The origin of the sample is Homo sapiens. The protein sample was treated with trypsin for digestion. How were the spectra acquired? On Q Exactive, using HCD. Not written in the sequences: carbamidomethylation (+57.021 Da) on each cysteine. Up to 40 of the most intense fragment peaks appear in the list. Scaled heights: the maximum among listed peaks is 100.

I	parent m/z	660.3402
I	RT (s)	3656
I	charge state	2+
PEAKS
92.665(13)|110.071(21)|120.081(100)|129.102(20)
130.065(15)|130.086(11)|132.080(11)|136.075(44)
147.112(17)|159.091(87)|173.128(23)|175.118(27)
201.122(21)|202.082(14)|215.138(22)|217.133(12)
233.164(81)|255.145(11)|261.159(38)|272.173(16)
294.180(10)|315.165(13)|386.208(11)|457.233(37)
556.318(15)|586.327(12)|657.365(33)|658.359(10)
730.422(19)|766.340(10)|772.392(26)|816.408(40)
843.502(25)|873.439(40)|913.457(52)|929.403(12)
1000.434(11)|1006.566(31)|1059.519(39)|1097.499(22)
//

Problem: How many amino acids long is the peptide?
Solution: A total of 11 residues.

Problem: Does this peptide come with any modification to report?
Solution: No modification to report.

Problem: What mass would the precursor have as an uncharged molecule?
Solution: A neutral mass of 1318.666 Da follows from (m/z − 1.00728) × 2.

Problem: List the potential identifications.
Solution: LFWTDTGINPR
Match confidence: 0.99

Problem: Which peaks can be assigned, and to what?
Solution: 120.081 = imm. F, 159.091 = imm. W, 175.118 = y1, 233.164 = a2, 255.145 = y2-NH3, 261.159 = b2, 272.173 = y2, 556.318 = y5, 657.365 = y6, 772.392 = y7, 873.439 = y8, 1059.519 = y9

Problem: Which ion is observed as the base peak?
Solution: mz=120.081; ion=imm. F; description=the immonium ion of phenylalanine